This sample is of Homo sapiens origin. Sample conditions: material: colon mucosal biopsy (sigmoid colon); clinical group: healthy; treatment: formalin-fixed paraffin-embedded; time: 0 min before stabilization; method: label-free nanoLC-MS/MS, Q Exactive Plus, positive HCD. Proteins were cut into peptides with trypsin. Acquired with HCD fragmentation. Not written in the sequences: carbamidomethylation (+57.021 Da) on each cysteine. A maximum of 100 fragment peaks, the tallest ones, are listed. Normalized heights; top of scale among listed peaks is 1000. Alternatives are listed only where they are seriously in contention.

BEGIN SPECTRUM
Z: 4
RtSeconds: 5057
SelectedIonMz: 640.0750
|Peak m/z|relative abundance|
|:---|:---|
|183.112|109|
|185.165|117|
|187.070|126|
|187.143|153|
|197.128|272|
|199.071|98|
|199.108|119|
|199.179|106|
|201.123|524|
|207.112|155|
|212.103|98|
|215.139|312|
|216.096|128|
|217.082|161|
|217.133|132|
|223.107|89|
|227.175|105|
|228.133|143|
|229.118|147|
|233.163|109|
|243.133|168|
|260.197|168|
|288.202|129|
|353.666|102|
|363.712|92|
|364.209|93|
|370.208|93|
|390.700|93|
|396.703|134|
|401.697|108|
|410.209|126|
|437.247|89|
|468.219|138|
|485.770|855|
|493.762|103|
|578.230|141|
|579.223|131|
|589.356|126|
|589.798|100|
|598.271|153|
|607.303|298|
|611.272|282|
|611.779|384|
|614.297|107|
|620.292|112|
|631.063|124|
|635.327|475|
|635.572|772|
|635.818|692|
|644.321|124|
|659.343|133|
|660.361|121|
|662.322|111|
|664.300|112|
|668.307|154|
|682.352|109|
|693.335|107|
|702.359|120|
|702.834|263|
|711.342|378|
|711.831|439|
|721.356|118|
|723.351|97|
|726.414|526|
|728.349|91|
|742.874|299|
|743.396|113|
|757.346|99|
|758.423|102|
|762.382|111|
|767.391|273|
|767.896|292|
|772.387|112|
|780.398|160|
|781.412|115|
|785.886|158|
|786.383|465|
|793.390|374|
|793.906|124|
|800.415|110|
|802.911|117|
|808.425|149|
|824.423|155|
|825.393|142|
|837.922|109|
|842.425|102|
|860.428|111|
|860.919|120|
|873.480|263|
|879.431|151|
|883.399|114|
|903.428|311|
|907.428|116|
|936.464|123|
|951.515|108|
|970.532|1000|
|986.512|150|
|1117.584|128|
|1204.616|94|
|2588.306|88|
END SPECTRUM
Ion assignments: 260.197 y2 | 187.143 y3^2 | 589.356 y5 | 726.414 y6 | 363.712 y6^2 | 873.480 y7 | 437.247 y7^2 | 970.532 y8 | 485.770 y8^2 | 1117.584 y9 | 1204.616 y10 | 767.391 y13^2 | 802.911 y14^2 | 860.428 y15^2 | 216.096 b2 | 620.292 b11^2 | 793.906 y14-H2O^2 | 199.071 b2-NH3 | 578.230 b5-H2O | 579.223 b5-NH3 | 353.666 b6-H2O^2 | 410.209 b7-H2O^2 | 468.219 b8-NH3^2 | 611.272 b11-H2O^2 | 611.779 b11-NH3^2 | 668.307 b12-NH3^2 | 711.342 b13-H2O^2 | 711.831 b13-NH3^2 | 907.428 b16-NH3^2 | 635.327 p-H2O^4 | 635.572 p-NH3^4 | 183.112 int(LS-H2O) | 187.070 int(DA) | 199.179 int(IL-CO) | 201.123 int(LS) | 215.139 int(EL-CO) | 217.082 int(SE) | 227.175 int(IL) | 229.118 int(ID) | 243.133 int(EL) | 364.209 y6^2+i | 635.818 p-NH3^4+i | 767.896 y13^2+i
ID: QSQHDKIDASELSFPFHESILK selected as M+1 (strong, 90%)
PTMs: none | Monoisotopic mass: 2555.2656 Da | Share of listed intensity explained: 57% | Bond coverage: 13 of 21 | Protein's organism: Homo sapiens | Measured neutral mass: 2556.271 Da (M+1 peak)